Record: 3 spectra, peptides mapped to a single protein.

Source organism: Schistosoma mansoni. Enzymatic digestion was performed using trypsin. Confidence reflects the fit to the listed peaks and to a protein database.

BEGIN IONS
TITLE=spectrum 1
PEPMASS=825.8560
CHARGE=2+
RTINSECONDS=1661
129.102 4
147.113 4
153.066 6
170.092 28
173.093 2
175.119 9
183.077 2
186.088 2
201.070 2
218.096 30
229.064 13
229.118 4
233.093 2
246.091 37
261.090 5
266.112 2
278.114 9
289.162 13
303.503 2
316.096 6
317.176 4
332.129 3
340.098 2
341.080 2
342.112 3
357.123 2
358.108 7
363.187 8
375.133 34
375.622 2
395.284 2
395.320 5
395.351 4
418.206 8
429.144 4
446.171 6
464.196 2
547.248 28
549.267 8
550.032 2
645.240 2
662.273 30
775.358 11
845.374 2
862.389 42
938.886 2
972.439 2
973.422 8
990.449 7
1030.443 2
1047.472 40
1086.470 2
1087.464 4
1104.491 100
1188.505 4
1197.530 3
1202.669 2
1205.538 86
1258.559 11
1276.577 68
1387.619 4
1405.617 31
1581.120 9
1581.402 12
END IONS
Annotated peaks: 175.119 y_1, 289.162 y_2, 418.206 y_3, 547.248 y_4, 662.273 y_5, 775.358 y_6, 862.389 y_7, 990.449 y_8, 1047.472 y_9, 1104.491 y_10, 1205.538 y_11, 1276.577 y_12, 1405.617 y_13, 246.091 b_2, 375.133 b_3, 446.171 b_4, 972.439 y_8-H2O, 973.422 y_8-NH3, 1030.443 y_9-NH3, 1087.464 y_10-NH3, 1188.505 y_11-NH3, 1258.559 y_12-H2O, 1387.619 y_13-H2O, 229.064 b_2-NH3, 357.123 b_3-H2O, 358.108 b_3-NH3, 429.144 b_4-NH3, 218.096 a_2, 173.093 internal AT, 186.088 internal GQ, 229.118 internal ID, 233.093 internal ME-CO, 261.090 internal ME, 332.129 internal MEA
Best match: NMEATGGQSIDEENR (secure)

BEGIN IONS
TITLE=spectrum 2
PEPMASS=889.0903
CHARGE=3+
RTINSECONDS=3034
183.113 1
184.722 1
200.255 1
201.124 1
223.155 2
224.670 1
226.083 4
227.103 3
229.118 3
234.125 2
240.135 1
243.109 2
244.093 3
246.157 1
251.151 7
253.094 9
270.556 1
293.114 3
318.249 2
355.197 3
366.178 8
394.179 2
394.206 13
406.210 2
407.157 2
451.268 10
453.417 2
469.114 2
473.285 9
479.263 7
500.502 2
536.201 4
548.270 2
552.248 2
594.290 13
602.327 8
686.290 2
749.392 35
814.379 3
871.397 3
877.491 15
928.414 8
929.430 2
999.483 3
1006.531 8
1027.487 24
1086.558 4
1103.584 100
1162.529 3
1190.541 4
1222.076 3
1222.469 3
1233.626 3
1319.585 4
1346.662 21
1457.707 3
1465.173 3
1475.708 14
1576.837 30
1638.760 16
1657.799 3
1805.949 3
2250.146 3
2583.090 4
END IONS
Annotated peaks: 246.157 y_2, 473.285 y_4, 602.327 y_5, 749.392 y_6, 877.491 y_7, 1006.531 y_8, 1103.584 y_9, 1346.662 y_11, 1475.708 y_12, 1638.760 y_13, 1162.529 y_20++, 229.118 b_2, 479.263 b_4, 240.135 b_4++, 594.290 b_5, 814.379 b_7, 871.397 b_8, 928.414 b_9, 1027.487 b_10, 1190.541 b_11, 1319.585 b_12, 1086.558 y_9-NH3, 1457.707 y_12-H2O, 999.483 y_17-NH3++, 201.124 a_2, 451.268 a_4, 223.155 internal IH-CO, 226.083 internal EN-H2O, 227.103 internal EP, 244.093 internal EN, 251.151 internal IH, 253.094 internal HD, 293.114 internal YE, 355.197 internal PEK, 366.178 internal DIH, 407.157 internal YEN, 536.201 internal YENE
Best match: LDIHDGYGGVYENEPEKFENIAR (secure)

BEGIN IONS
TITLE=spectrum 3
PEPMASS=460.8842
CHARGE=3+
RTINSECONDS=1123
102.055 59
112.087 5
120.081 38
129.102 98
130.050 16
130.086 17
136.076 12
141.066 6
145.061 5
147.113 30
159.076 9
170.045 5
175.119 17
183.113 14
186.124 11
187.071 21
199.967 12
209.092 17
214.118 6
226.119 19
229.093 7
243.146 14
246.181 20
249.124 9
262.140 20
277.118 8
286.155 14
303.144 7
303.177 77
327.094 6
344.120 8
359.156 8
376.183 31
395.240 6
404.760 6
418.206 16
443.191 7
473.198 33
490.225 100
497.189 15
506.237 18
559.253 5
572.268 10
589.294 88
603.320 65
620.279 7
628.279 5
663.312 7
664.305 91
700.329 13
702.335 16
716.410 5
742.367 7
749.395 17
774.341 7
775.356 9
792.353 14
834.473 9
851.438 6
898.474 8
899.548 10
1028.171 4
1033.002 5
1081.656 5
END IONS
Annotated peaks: 147.113 y_1, 262.140 y_2, 376.183 y_3, 490.225 y_4, 589.294 y_5, 775.356 y_7, 243.146 b_2, 663.312 b_6, 792.353 b_7, 129.102 y_1-H2O, 130.086 y_1-NH3, 359.156 y_3-NH3, 473.198 y_4-NH3, 572.268 y_5-NH3, 700.329 y_6-H2O, 226.119 b_2-NH3, 774.341 b_7-H2O, 344.120 internal NND, 443.191 internal VNND, 102.055 immonium E, 120.081 immonium F
Best match: NKFESGEVNNDK (secure)

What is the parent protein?
LIM zinc-binding domain-containing protein (A0A3Q0KKZ5).

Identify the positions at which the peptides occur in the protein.
NKFESGEVNNDK (68-79), NMEATGGQSIDEENR (175-189), LDIHDGYGGVYENEPEKFENIAR (232-254).

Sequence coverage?
That is 50 of 445 residues, so 11%.